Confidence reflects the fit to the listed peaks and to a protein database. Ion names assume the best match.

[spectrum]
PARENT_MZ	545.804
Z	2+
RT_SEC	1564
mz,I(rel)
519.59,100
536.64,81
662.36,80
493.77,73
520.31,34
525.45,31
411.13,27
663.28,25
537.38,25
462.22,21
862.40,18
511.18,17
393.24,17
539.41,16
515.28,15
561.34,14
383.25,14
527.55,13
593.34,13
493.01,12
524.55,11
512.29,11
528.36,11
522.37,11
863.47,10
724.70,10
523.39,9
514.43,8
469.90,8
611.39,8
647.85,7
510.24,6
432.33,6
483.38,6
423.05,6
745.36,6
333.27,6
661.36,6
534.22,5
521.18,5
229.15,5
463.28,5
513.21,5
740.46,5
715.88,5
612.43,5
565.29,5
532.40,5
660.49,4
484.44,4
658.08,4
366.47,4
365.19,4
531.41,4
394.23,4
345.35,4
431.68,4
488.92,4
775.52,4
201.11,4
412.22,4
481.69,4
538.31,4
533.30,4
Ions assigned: 333.27 = y3 +SVK; 462.22 = y4 +E; 561.34 = y5 +V; 662.36 = y6 +T; 775.52 = y7 +I; 862.40 = y8 +S; 411.13 = b4-H2O; 611.39 = b6-H2O; 740.46 = b7-H2O; 201.11 = a2; 536.64 = precursor-H2O^2+; 412.22 = b4-H2O isotope; 463.28 = y4 isotope; 663.28 = y6 isotope; 863.47 = y8 isotope
Call: EVSITVESVK
Conf.: near certain
Calculated mass: 1089.5918 Da; Source protein: choloylglycine hydrolase (B2M23_16225, A0AAC9QWC4); Species: Eubacterium limosum; Neutral mass: 1089.593 Da; Stretches of unproven order: E1-V2, S8-K10

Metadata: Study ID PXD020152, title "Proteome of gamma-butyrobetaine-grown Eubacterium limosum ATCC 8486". The biological material was derived from Eubacterium limosum. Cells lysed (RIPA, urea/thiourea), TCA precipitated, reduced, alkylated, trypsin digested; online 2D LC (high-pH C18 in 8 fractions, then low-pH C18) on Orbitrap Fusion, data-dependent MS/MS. Sample details: strain: ATCC 8486; genome: CP019962.1; material: cells; treatment: gamma-butyrobetaine as growth substrate; dose: 50 mM; medium: defined anaerobic low salt medium. The digestion used trypsin. The instrument used was Orbitrap Fusion. Fragment tolerance: 0.5 m/z.